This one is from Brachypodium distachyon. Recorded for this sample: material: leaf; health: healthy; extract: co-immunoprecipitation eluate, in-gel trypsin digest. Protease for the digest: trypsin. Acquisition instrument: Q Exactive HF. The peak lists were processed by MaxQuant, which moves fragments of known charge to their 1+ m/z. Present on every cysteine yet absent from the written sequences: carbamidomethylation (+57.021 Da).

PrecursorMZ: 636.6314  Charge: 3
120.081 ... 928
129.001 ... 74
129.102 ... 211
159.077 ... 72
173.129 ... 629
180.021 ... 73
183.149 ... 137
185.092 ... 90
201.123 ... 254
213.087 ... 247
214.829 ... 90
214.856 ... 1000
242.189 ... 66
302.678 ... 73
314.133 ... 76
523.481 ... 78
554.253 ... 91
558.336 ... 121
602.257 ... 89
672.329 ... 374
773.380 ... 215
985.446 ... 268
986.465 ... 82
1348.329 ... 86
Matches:
  SIDGGAAFGFPDTPEEAAR, 60%
  another sequence or form, 40%
Explained peaks: 120.081 [immonium F], 173.129 [a2+], 672.329 [y6+], 985.446 [y9+], 201.123 [b2+], 213.087 [PD internal], 773.380 [y7+], 554.253 [b7-H2O+], 185.092 [PD-CO internal], 314.133 [PDT internal]